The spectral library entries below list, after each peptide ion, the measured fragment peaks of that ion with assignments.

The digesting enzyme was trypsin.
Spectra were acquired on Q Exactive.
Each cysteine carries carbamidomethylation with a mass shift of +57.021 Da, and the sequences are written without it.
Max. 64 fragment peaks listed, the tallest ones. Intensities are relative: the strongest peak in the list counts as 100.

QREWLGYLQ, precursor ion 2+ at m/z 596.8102
84.045 / 22 immonium E-H2O
84.081 / 12
86.097 / 82 immonium L/I
101.072 / 8 a1
102.055 / 5 immonium E
104.053 / 3
110.072 / 14
120.081 / 14
127.087 / 5
129.103 / 14
130.050 / 53 y1-NH3
130.065 / 3
130.086 / 4
136.076 / 50 immonium Y
141.102 / 3
147.077 / 78 y1
147.113 / 8
155.082 / 5
155.118 / 4
173.128 / 4
175.119 / 13
193.098 / 4 GY-CO internal
199.104 / 5
201.124 / 5
221.092 / 4 GY internal
242.151 / 4 y2-H2O
243.134 / 6 y2-NH3
260.161 / 27 y2
268.141 / 6 b2-NH3
270.109 / 25
285.168 / 6 b2
304.162 / 3
317.194 / 12
355.197 / 5
393.249 / 3
397.184 / 3 b3-NH3
414.210 / 7 b3
453.236 / 4
572.294 / 6 a4
600.289 / 7 b4
645.370 / 15
685.377 / 15 a5
694.859 / 3
696.345 / 4 b5-NH3
713.377 / 10 b5
742.398 / 5 a6
752.384 / 7 b6-H2O
753.374 / 8 b6-NH3
770.395 / 66 b6
808.429 / 7
809.434 / 19
812.462 / 6
887.452 / 13
888.443 / 9
905.464 / 100 a7
915.448 / 9 b7-H2O
916.439 / 9 b7-NH3
922.516 / 10
933.459 / 65 b7
1000.532 / 9
1018.549 / 69 a8
1037.542 / 6
1046.543 / 10 b8
1094.567 / 18
Match confidence: very strong, 99%

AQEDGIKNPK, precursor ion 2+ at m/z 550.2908
84.045 / 4 immonium E-H2O
84.081 / 22 immonium K-NH3
86.097 / 11 immonium L/I
89.072 / 74
129.103 / 52 y1-H2O
147.113 / 14 y1
166.050 / 7
172.109 / 6 a2
183.076 / 51 b2-NH3
198.664 / 5
198.675 / 23
200.103 / 63 b2
200.140 / 3
226.155 / 15 y2-H2O
235.873 / 3
241.082 / 7
243.146 / 4 KN internal
244.166 / 45 y2
268.953 / 3
268.998 / 3
302.098 / 6 EDG internal
304.514 / 3
328.707 / 3 y6++
329.146 / 5 b3
337.421 / 3
340.199 / 4 y3-H2O
341.182 / 15 y3-NH3
356.109 / 4
358.208 / 37 y3
369.178 / 5
387.188 / 6
396.224 / 3
397.254 / 3
397.801 / 5
397.832 / 5
397.873 / 5
413.131 / 6
413.251 / 12 GIKN internal
441.736 / 6 y8-H2O++
450.740 / 4 y8++
460.791 / 3
486.304 / 25 y4
497.255 / 6
501.194 / 3 b5
505.766 / 12 y9-H2O++
506.261 / 34 y9-NH3++
523.767 / 3
525.451 / 3
528.278 / 17
532.774 / 9
586.281 / 5
599.388 / 6 y5
639.311 / 26
656.410 / 43 y6
657.318 / 32
677.763 / 4
728.579 / 4
768.350 / 5
771.434 / 37 y7
882.463 / 26 y8-H2O
900.478 / 100 y8
924.151 / 6
998.899 / 5
1099.575 / 13 prec
Match confidence: very strong, 99%

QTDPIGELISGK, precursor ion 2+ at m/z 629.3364
101.071 / 10 a1
110.072 / 32
120.081 / 9
129.103 / 23 y1-H2O
130.087 / 16 y1-NH3
136.076 / 30
140.071 / 11
147.113 / 24 y1
153.077 / 23
181.072 / 41
183.149 / 28
184.108 / 8
185.092 / 14
195.077 / 16
204.134 / 15 y2
209.140 / 16
212.103 / 8 b2-H2O
213.087 / 9 b2-NH3
235.119 / 12
237.135 / 15
246.182 / 12
263.114 / 8
280.141 / 11
291.166 / 51 y3
300.155 / 15 IGE internal
306.157 / 7
309.120 / 8
327.130 / 28 b3-H2O
334.152 / 7
385.209 / 8
397.209 / 13 PIGE internal
401.240 / 7
404.251 / 17 y4
409.245 / 15
425.167 / 18 b4-NH3
449.178 / 19
456.245 / 10
459.220 / 9
510.256 / 7
510.294 / 15 PIGEL internal
517.335 / 23 y5
522.330 / 10
619.282 / 15
623.377 / 10 PIGELI internal
625.320 / 8
636.311 / 9
678.420 / 8
692.372 / 13
703.400 / 100 y7
718.354 / 11
723.329 / 16 b7-H2O
735.379 / 9
791.501 / 10
805.460 / 13
816.484 / 24 y8
836.413 / 16 b8-H2O
888.484 / 8
906.529 / 14
913.536 / 84 y9
949.504 / 8 b9-H2O
977.568 / 26
1028.559 / 20 y10
1076.630 / 10
1239.663 / 36
Match confidence: very strong, 99%

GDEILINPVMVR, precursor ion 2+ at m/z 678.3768
102.056 / 14 immonium E
120.081 / 26
129.066 / 9
129.102 / 21
136.076 / 17
141.066 / 7
145.061 / 8 a2
147.113 / 13
169.061 / 15
173.056 / 26 b2
175.119 / 21 y1
183.186 / 9
184.153 / 28
186.088 / 22
191.118 / 8
197.129 / 10
199.181 / 27
211.144 / 23
211.181 / 18
215.140 / 9
219.113 / 9
227.176 / 10
228.135 / 9
239.176 / 8
243.134 / 15
286.140 / 10
302.099 / 44 b3
334.140 / 33
340.187 / 24
342.192 / 16
365.291 / 54
369.176 / 9
387.187 / 10 a4
415.182 / 23 b4
468.281 / 7
470.288 / 11
500.273 / 10
518.294 / 9
584.325 / 7 y5-NH3
601.349 / 47 y5
681.374 / 30
698.368 / 8 y6-NH3
713.454 / 7
714.461 / 25
715.392 / 80 y6
715.463 / 64
722.383 / 7
739.425 / 9
809.418 / 14
828.475 / 100 y7
828.549 / 11
874.465 / 14
907.541 / 8
937.562 / 14
941.562 / 100 y8
957.590 / 13
958.591 / 36
1013.504 / 22
1054.638 / 15 y9
1071.670 / 12
1117.579 / 13
1128.535 / 37
1168.724 / 11
1169.727 / 12
Match confidence: strong, 90%

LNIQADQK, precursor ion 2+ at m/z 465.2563
72.082 / 4
80.657 / 1
80.659 / 3
80.662 / 3
84.045 / 2 immonium Q-NH3
84.082 / 11 immonium K-NH3
86.097 / 100 immonium L/I
88.040 / 2 immonium D
101.071 / 5 immonium Q
129.066 / 1
129.103 / 13 y1-H2O
130.087 / 5 y1-NH3
131.118 / 2
136.076 / 2
139.125 / 1
141.103 / 2
147.113 / 8 y1
155.119 / 2
159.092 / 1
183.113 / 16
194.082 / 1
198.970 / 4
200.104 / 2 QA internal
200.140 / 12 a2
211.108 / 11 b2-NH3
228.134 / 38 b2
239.152 / 2
240.135 / 4
242.150 / 6 IQ internal
244.094 / 2 DQ internal
257.161 / 10 y2-H2O
258.145 / 20 y2-NH3
275.172 / 16 y2
296.197 / 10
297.121 / 2
298.104 / 2
315.131 / 6 QAD internal
324.193 / 2 b3-NH3
341.219 / 3 b3
355.163 / 3
356.195 / 2 NIQ internal
390.199 / 8 y3
427.232 / 1 NIQA internal
443.191 / 2 QADQ internal
443.226 / 2 y4-H2O
461.236 / 23 y4
513.353 / 1
542.260 / 1
554.262 / 1
571.285 / 7 y5-H2O
572.268 / 17 y5-NH3
578.821 / 2
589.295 / 14 y5
699.433 / 3
702.380 / 20 y6
712.368 / 3
782.371 / 2
799.399 / 3 y7-NH3
816.420 / 11 y7
Match confidence: very strong, 99%